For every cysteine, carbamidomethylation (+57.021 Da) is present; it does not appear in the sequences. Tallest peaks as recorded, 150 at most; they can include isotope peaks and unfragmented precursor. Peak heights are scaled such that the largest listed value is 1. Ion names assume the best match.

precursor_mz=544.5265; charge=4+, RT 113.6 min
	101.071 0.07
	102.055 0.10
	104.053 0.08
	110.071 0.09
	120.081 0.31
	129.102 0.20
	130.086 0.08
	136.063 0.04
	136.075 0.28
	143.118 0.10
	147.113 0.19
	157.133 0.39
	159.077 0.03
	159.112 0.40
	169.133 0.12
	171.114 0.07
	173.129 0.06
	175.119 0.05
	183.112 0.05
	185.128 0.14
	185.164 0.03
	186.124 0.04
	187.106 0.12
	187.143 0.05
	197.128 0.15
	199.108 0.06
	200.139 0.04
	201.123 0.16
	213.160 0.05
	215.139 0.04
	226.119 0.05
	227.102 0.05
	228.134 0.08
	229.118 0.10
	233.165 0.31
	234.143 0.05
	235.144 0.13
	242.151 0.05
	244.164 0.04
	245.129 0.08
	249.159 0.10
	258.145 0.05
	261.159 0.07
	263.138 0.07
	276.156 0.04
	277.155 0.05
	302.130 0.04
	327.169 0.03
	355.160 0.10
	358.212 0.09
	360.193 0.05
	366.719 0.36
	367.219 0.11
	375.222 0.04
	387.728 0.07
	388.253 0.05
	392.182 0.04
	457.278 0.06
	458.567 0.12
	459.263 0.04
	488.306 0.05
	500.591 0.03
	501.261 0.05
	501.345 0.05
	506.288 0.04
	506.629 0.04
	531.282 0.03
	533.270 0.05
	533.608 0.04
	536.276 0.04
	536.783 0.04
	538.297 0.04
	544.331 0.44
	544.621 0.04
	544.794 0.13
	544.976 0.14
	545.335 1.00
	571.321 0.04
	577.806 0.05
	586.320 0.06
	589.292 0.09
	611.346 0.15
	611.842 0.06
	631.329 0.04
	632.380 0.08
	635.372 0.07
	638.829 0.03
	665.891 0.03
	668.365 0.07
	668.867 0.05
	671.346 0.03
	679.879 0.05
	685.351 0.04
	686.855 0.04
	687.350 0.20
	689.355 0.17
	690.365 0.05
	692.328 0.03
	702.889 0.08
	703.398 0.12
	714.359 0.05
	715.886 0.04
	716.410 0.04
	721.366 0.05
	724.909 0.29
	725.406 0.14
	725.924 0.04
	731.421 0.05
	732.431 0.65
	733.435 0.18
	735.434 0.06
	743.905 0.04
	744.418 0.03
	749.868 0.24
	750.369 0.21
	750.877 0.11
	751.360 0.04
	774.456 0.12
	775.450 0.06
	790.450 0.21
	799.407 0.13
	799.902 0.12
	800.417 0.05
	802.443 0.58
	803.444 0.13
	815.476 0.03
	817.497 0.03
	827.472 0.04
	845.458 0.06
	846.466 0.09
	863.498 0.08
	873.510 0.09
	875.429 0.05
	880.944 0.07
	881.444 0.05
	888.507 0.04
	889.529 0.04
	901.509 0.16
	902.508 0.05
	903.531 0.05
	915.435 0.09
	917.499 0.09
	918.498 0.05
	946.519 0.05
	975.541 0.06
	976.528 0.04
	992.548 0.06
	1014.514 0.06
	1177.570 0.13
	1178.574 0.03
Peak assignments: a2 = 159.112, imm(Y) = 136.075, y14(2+) = 749.868, y14(2+) iso1 = 750.369, y15(2+) = 799.407, y15(2+) iso1 = 799.902, b2 = 187.106, y14(2+) iso2 = 750.877, imm(E) = 102.055, imm(H) = 110.071, y2-NH3 = 245.129, y16(2+) = 880.944, y7 = 845.458, y15(3+) = 533.270, y10(2+) = 577.806, y16(2+) iso1 = 881.444, y1 = 175.119, y13(2+) = 721.366, y8 = 946.519, y15(3+) iso1 = 533.608, b3 = 302.130, y4 = 538.297
Best candidate: SVDLYVGGTEHATGHLIYSR (confidence 90%)
Mods: none; Precursor mass error: +0.6 ppm; Backbone bonds with an ion: 11 of 19; Protein match: Leucine--tRNA ligase (leuS, A0A412YBR2); Protein positions: 614-633; Precursor neutral mass: 2174.077 Da; Stretches of unproven order: S1-V2, G8-E10, H11-A12, G14-L16, I17-S19

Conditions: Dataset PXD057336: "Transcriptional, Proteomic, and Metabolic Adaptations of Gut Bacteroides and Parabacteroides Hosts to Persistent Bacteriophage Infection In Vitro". The peptides result from digestion with trypsin. The instrument in this experiment was Orbitrap Exploris 480; ions were fragmented by HCD.